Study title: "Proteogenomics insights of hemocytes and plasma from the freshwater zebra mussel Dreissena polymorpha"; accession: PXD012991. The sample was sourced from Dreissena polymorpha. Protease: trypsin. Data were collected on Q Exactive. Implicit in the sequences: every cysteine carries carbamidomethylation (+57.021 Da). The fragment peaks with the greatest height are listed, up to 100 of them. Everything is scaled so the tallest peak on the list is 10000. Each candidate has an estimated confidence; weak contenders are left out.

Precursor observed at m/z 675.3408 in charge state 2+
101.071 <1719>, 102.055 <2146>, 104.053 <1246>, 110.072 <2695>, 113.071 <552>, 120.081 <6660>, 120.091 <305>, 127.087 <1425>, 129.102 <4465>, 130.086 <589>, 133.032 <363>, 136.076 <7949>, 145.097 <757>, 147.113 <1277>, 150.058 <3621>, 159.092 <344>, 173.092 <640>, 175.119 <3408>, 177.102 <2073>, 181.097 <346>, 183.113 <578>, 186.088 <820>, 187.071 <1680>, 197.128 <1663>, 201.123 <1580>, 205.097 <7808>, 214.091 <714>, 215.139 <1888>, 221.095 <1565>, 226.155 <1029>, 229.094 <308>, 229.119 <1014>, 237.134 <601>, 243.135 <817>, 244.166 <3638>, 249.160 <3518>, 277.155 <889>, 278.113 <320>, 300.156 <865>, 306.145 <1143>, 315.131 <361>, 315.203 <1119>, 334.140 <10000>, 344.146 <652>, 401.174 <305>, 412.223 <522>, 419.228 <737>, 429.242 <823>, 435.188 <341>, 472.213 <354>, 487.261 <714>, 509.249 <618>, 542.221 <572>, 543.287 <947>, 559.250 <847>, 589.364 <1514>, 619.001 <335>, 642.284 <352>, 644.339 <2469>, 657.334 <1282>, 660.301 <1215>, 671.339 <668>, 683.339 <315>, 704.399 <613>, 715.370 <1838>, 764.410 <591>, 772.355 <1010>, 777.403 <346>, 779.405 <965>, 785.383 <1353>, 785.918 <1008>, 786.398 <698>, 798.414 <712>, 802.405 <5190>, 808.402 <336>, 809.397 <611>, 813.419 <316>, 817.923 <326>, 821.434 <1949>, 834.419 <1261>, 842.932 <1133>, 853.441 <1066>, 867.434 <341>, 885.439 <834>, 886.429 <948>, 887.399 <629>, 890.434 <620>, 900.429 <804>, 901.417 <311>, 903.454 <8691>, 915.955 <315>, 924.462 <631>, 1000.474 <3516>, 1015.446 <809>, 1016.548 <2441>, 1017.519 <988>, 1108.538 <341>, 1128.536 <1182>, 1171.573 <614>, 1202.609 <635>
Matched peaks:
- 102.055: E immonium
- 120.081: F immonium
- 129.102: y1-H2O
- 130.086: y1-NH3
- 145.097: int(AT-CO)
- 147.113: y1
- 173.092: int(AT)
- 177.102: a2
- 186.088: int(NA)
- 187.071: int(GE)
- 197.128: int(IT-H2O)
- 205.097: b2
- 215.139: int(IT)
- 226.155: y2-H2O
- 229.094: int(NN)
- 243.135: int(EI)
- 244.166: y2
- 300.156: int(GEI)
- 306.145: a3
- 315.203: y3
- 334.140: b3
- 412.223: y4-NH3
- 429.242: y4
- 543.287: y5
- 644.339: y6
- 715.370: y7
- 785.383: y8-NH3
- 802.405: y8
- 885.439: y9-H2O
- 886.429: y9-NH3
- 903.454: y9
- 1016.548: y10
- 1202.609: y12
Proposed sequence: FGEITSATNNAPK [very strong]
Modifications: none
Chemical formula: C58H92N16O21
Calculated mass: 1348.6623 Da
Backbone bonds with an ion: 12 of 12
Source protein: SAP domain-containing protein (DPMN_149541, A0A9D4J527)
Taxon: Dreissena polymorpha
Residues whose order the peaks leave open: none